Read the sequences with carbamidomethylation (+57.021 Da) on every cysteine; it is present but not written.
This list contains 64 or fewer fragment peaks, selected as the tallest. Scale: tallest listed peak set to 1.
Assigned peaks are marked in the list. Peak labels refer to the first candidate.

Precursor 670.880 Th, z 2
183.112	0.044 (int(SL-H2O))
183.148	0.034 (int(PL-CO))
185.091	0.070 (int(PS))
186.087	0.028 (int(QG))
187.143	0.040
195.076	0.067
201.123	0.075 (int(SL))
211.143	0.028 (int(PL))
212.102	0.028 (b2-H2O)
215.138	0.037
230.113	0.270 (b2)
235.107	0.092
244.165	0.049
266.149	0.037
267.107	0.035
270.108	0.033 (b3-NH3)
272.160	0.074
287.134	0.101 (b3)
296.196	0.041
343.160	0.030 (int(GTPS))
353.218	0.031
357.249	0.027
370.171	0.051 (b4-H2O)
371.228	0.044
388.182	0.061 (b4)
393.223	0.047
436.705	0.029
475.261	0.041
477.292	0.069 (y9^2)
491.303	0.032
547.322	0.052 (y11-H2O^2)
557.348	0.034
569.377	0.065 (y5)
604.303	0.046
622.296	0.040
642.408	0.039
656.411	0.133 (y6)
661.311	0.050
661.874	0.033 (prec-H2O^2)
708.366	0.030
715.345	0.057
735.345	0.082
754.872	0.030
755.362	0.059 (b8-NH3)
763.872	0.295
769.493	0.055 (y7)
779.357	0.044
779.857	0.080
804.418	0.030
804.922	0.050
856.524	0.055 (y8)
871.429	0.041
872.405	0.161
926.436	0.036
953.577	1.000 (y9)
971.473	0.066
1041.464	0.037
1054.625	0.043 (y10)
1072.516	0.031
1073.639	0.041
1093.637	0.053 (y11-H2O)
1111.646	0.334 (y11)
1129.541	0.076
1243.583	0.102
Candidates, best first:
#1 TQGTPSLSPLLAR	secure, 99%
Molecular formula: C58H101N17O19 | Monoisotopic mass: 1339.7460 Da | Intensity explained: 56% | Bond coverage: 7 of 12 | Source protein: Lon protease homolog 2, peroxisomal (CTHT_0033370, G0S5R7) | Residues: 195-207 | Protein's organism: Chaetomium thermophilum | Neutral mass: 1339.745 Da

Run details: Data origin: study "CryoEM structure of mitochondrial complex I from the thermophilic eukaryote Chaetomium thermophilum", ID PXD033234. This sample is of Thermochaetoides thermophila origin. Conditions of this sample: material: purified mitochondrial complex I. Digestion enzyme: trypsin. Which instrument and fragmentation? Orbitrap Fusion Lumos and HCD.